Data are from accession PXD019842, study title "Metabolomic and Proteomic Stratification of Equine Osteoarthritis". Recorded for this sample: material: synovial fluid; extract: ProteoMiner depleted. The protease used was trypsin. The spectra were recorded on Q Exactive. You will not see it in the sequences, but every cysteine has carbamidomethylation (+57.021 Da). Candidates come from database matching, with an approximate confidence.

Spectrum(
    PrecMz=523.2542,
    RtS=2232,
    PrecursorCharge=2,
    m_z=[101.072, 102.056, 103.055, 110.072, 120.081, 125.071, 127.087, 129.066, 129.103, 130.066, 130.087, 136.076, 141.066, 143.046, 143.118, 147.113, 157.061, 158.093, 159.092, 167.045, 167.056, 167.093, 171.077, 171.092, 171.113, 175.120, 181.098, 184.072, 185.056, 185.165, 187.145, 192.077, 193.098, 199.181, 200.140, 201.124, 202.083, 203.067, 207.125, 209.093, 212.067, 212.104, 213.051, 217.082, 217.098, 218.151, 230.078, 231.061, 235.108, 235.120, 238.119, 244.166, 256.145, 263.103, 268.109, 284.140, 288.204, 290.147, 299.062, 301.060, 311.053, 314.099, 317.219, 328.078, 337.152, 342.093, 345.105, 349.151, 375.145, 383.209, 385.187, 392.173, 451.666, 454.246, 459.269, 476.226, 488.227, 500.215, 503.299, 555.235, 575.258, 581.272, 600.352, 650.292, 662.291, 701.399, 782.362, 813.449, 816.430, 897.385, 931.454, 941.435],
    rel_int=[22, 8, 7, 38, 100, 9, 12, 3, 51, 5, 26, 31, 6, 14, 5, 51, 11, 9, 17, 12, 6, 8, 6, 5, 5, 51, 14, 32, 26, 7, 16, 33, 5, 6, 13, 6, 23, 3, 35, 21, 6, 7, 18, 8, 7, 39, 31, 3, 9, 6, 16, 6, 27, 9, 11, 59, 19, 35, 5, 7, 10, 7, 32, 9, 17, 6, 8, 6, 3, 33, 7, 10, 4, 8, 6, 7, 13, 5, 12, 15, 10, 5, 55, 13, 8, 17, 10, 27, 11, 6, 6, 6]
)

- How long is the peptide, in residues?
  The peptide has 9 residues.

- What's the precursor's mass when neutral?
  The calculation (m/z − 1.00728) × 2 returns 1044.494 Da.

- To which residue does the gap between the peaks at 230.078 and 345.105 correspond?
  A residue mass of 115.027, that of aspartate (D), matches the observed gap of 115.027.

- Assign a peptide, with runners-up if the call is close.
  1. NDDTPWVAK (99%)

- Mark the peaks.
  y(1)-H2O: 129.103
y(1)-NH3: 130.087
y(1): 147.113
immonium W: 159.092
y(2)-H2O: 200.140
y(2)-NH3: 201.124
a(2): 202.083
b(2)-H2O: 212.067
b(2)-NH3: 213.051
y(2): 218.151
b(2): 230.078
y(3): 317.219
b(3)-NH3: 328.078
b(3): 345.105
internal-PWV: 383.209
internal-TPW: 385.187
internal-PWVA: 454.246
internal-DTPW: 500.215
y(4): 503.299
y(5): 600.352
y(6): 701.399
y(7): 816.430
y(8): 931.454